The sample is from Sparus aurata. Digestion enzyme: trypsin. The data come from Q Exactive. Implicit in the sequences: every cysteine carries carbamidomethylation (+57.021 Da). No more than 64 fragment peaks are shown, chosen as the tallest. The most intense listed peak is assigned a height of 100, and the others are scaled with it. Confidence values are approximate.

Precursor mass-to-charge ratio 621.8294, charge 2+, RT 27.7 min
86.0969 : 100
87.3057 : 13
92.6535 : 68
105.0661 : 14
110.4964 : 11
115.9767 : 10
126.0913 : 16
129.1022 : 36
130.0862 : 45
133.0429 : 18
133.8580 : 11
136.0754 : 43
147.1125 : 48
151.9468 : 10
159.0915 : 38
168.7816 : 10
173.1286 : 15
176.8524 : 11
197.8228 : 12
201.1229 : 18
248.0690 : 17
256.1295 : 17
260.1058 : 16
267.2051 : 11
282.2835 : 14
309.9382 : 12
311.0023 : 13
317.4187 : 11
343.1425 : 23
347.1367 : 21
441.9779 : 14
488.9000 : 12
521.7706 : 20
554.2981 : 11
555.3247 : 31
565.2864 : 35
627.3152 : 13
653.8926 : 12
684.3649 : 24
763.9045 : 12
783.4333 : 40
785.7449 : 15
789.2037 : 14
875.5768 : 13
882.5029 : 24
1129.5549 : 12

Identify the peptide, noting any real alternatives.
1. ISCVVEHASLK 0.99

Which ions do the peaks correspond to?
* 86.0969 = immonium L/I
* 129.1022 = y1-H2O
* 130.0862 = y1-NH3
* 133.0429 = immonium C(cam)
* 147.1125 = y1
* 173.1286 = a2
* 201.1229 = b2
* 248.0690 = int SC
* 260.1058 = int CV
* 343.1425 = b3-H2O
* 347.1367 = int SCV
* 521.7706 = y9 2+
* 555.3247 = y5
* 565.2864 = y10 2+
* 684.3649 = y6
* 783.4333 = y7
* 882.5029 = y8
* 1129.5549 = y10

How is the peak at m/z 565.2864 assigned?
The peak at m/z 565.2864 belongs to y10 2+, i.e. the last 10 residues (SCVVEHASLK), charge 2+.

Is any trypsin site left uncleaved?
No, none.

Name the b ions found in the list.
b2.

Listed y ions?
y1, y5, y6, y7, y8, y9 and y10.